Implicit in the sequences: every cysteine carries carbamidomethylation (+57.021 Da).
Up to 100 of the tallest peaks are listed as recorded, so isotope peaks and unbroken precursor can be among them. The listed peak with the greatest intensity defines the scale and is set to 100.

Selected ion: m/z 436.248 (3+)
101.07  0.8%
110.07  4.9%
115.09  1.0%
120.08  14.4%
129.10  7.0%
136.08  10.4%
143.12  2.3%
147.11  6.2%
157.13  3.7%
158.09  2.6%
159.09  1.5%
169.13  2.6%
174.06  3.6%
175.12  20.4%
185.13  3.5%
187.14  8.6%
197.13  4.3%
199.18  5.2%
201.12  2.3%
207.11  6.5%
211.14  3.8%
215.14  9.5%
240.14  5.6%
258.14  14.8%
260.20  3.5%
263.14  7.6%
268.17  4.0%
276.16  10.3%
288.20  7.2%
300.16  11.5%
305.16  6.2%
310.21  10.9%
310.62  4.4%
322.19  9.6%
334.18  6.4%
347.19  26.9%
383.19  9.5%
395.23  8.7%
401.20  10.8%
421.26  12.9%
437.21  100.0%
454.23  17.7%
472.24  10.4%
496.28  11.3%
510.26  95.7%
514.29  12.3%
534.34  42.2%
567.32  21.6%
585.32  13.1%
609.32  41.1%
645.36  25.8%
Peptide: LTLADALVYAEK
Conf.: very high
Modifications: none | Formula: C60H99N13O19 | Monoisotopic mass: 1305.7180 Da | Cleavages seen: 8 of 11 | Measured neutral mass: 1305.722 Da
Fragment ions:
129.10  y1-H2O
136.08  imm Y
147.11  y1
157.13  internal LA-CO
185.13  internal LA
187.14  a2
197.13  b2-H2O
215.14  b2
258.14  y2-H2O
263.14  internal VY
276.16  y2
300.16  internal LAD
310.21  b3-H2O
334.18  internal VYA
347.19  y3
401.20  internal TLAD
510.26  y4
514.29  b5
567.32  b6-H2O
585.32  b6
609.32  y5

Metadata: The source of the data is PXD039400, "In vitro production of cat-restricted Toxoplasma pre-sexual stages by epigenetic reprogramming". Species listed for the study: Homo sapiens and Toxoplasma gondii RH. Conditions of this sample: strain: RH AP2XII-1 mAID / AP2XI-2 mAID; material: infected human foreskin fibroblast cells; genotype: AP2XII-1 and AP2XI-2 conditional double knockdown (auxin-inducible degron); treatment: indole-3-acetic acid (AP2 depletion); time: 48 h; medium: DMEM with 10% fetal bovine serum. Digestion enzyme: trypsin. These spectra were measured on Q Exactive HF.